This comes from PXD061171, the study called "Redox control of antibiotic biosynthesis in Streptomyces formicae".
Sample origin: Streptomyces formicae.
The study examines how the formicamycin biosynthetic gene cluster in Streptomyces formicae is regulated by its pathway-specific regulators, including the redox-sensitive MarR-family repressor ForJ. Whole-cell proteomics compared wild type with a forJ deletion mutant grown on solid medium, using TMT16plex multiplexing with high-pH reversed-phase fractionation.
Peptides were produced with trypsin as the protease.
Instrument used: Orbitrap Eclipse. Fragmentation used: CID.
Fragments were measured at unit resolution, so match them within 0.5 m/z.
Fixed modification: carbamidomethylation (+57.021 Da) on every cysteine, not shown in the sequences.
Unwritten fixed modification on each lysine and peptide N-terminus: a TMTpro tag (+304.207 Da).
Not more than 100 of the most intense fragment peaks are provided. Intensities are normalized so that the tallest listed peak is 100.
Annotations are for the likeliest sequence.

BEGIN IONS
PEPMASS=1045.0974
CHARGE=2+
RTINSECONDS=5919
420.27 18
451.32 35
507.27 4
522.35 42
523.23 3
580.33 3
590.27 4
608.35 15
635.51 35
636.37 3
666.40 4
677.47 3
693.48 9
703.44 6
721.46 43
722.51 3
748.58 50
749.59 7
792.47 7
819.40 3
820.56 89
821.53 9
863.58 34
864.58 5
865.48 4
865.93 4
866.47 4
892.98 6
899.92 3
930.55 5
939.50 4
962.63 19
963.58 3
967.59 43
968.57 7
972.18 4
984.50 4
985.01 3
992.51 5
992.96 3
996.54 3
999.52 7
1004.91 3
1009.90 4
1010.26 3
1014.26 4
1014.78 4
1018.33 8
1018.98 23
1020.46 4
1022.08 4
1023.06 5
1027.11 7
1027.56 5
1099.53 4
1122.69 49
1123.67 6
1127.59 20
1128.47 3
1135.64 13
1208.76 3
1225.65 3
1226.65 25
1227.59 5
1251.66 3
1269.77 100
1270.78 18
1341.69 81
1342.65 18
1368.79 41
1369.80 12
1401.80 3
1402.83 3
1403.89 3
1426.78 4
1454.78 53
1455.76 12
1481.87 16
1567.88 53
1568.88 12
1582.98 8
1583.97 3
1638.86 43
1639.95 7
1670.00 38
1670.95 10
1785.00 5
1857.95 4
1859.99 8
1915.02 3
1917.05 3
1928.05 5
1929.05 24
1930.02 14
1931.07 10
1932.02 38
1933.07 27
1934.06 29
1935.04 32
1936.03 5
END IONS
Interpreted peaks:
451.32 → y1 +K
522.35 → y2 +A
635.51 → y3 +L
748.58 → y4 +I
863.58 → y5 +D
962.63 → y6 +V
1122.69 → y7 +C
1269.77 → y8 +F
1368.79 → y9 +V
1481.87 → y10 +L
1582.98 → y11 +T
1670.00 → y12 +S
420.27 → b1 +D
507.27 → b2 +S
608.35 → b3 +T
721.46 → b4 +L
820.56 → b5 +V
967.59 → b6 +F
1127.59 → b7 +C
1226.65 → b8 +V
1341.69 → b9 +D
1454.78 → b10 +I
1567.88 → b11 +L
1638.86 → b12 +A
1251.66 → y8-H2O
590.27 → b3-H2O
703.44 → b4-H2O
1208.76 → b8-H2O
580.33 → a3
693.48 → a4
792.47 → a5
1426.78 → a10
523.23 → y2 13C
636.37 → y3 13C
722.51 → b4 13C
749.59 → y4 13C
821.53 → b5 13C
864.58 → y5 13C
963.58 → y6 13C
968.57 → b6 13C
1123.67 → y7 13C
1128.47 → b7 13C
1227.59 → b8 13C
1270.78 → y8 13C
1342.65 → b9 13C
1369.80 → y9 13C
1455.76 → b10 13C
1568.88 → b11 13C
1583.97 → y11 13C
1639.95 → b12 13C
1670.95 → y12 13C
Assignment: DSTLVFCVDILAK
Est. probability: 0.99
Competing matches: none close
PTMs: only the fixed ones; Mass error: +0.8 ppm; Intensity explained: 75%; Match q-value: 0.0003; Taxon: Streptomyces formicae; Neutral mass: 2088.180 Da; Stretches of unproven order: none